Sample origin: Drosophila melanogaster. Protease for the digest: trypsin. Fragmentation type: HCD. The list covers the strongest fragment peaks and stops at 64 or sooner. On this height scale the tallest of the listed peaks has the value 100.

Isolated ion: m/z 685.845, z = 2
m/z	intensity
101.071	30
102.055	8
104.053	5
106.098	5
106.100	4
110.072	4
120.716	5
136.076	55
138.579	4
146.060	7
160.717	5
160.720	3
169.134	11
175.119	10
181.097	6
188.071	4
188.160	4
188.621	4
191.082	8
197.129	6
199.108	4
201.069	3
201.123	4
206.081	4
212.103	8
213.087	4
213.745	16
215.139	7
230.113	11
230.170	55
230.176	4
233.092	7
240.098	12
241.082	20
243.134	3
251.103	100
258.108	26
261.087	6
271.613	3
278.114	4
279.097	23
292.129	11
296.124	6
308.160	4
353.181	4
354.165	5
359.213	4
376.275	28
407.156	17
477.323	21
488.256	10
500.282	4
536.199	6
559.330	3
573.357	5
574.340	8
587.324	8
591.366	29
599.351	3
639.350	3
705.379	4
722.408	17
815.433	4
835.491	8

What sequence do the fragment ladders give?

Precursor (2+) at m/z 685.845: neutral mass 1369.675 Da.

Reading the y ions from the C-terminus, with water plus a proton (19.018) as the start:
y1 376.275: +357.257 = K(+229.16)
y2 477.323: +101.048 = T
y3 591.366: +114.043 = N
y4 722.408: +131.042 = M
y5 835.491: +113.083 = L/I
MH+ minus the last y ion: 535.19 = a stretch that the mass alone does not identify

In the b series, reading runs from the N-terminus and begins at a proton (1.007):
b2 279.097: +278.090 = a gap, perhaps D + Y, or F + M, or M + M(+15.99)
b3 407.156: +128.059 = Q
b4 536.199: +129.043 = E

These singly charged ions give only part of the sequence: [278.090 Da]QELMNTK(+229.16). Any L could be I.

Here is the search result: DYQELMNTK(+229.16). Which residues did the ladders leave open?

The gap of 278.090 is DY, calculated 278.090.
Total: 1369.675 Da calculated, 1369.675 Da from the precursor.

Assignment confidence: 0.99
Marked peaks:
101.071	Imm-Q
102.055	Imm-E
104.053	Imm-M
136.076	Imm-Y
215.139	int. EL-CO
230.113	int. QE-CO
230.170	intact tag
240.098	int. QE-H2O
243.134	int. EL
251.103	a2
258.108	int. QE
261.087	b2-H2O
279.097	b2
292.129	int. YQ
376.275	y1
407.156	b3
477.323	y2
536.199	b4
573.357	y3-H2O
574.340	y3-NH3
591.366	y3
705.379	y4-NH3
722.408	y4
835.491	y5